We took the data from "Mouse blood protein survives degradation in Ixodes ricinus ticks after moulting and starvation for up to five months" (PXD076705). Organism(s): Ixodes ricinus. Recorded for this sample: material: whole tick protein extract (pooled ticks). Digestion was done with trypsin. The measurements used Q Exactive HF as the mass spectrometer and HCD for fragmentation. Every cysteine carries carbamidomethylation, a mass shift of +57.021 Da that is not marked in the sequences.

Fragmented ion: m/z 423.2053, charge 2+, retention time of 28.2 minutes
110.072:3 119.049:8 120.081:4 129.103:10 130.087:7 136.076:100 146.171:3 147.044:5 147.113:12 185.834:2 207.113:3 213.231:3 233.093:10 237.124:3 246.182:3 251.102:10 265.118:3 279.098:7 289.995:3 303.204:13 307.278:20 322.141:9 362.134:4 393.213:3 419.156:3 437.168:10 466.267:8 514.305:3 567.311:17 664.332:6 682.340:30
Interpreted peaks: y1-H2O 129.103 | y1-NH3 130.087 | Y immonium 136.076 | y1 147.113 | int(TY-CO) 237.124 | y2 246.182 | a2 251.102 | int(TY) 265.118 | b2 279.098 | y3 303.204 | int(TYG) 322.141 | b3-H2O 362.134 | int(DTYG) 437.168 | y4 466.267 | y5 567.311 | y6-H2O 664.332 | y6 682.340
Top candidate: YDTYGVK
Confidence in the match: 99%
Modified residues: none
Elemental formula: C39H56N8O13
Error: -0.8 ppm
Order taken from the database: none